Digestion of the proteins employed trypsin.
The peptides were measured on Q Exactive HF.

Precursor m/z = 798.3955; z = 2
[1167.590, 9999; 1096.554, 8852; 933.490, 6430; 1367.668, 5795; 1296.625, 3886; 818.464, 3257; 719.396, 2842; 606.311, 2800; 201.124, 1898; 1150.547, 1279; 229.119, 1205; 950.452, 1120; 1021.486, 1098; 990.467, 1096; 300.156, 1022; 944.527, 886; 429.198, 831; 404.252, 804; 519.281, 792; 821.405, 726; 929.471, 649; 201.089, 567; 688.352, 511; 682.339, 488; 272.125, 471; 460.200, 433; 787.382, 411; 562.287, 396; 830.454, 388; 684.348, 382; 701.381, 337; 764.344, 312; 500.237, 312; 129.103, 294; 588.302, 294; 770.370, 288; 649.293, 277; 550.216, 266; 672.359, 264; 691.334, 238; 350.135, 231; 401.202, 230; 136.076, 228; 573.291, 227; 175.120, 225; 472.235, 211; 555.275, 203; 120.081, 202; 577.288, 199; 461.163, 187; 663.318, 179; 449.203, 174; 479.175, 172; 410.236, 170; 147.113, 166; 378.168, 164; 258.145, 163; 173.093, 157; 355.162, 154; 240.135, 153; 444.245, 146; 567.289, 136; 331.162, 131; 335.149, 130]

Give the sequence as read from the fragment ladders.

Neutral mass 1594.776 Da (precursor m/z 798.3955, 2+).

Reading from the C-terminal end, the y series starts at water plus a proton (19.018):
y1 147.113: +128.095 = K
y3 404.252: +257.139 = tentatively E + K, or R + T, order unknown
y4 519.281: +115.029 = D
y5 606.311: +87.030 = S
y6 719.396: +113.085 = L/I
y7 818.464: +99.068 = V
y8 933.490: +115.026 = D
y9 1096.554: +163.064 = Y
y10 1167.590: +71.036 = A
y11 1296.625: +129.035 = E
y12 1367.668: +71.043 = A
The whole peptide (MH+) lies 228.12 above the last y ion, matching tentatively D + L/I, or E + V, order unknown

b ions, from the N-terminus, starting at a proton (1.007):
b2 229.119: +228.112 = tentatively D + L/I, or E + V, or M + P, order unknown
b3 300.156: +71.037 = A
b4 429.198: +129.042 = E
b5 500.237: +71.039 = A
b 990.467: +490.230 = an open gap

These steps get as far as (228.112 Da)AEAYDVLSD(257.139 Da)K, leaving the gaps open. Any L could be I.

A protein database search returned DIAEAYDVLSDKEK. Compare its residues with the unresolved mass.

- DI: calculated 228.111, observed 228.112
- KE: calculated 257.138, observed 257.139
Its calculated mass is 1594.773 Da, and the precursor gives 1594.776.

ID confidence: very high
Marked peaks:
mz,ion
1167.590,y10
1096.554,y9
933.490,y8
1367.668,y12
1296.625,y11
818.464,y7
719.396,y6
606.311,y5
201.124,a2
229.119,b2
990.467,b9
300.156,b3
429.198,b4
404.252,y3
519.281,y4
201.089,AE internal
272.125,AEA internal
684.348,y12(2+)
701.381,y6-18
500.237,b5
129.103,y1-18
588.302,y5-18
350.135,AYD internal
401.202,a4
136.076,immonium Y
449.203,AYDV internal
479.175,EAYD internal
147.113,y1
378.168,YDV internal
258.145,y2-18
173.093,AE-28 internal
444.245,LSDK internal
331.162,SDK internal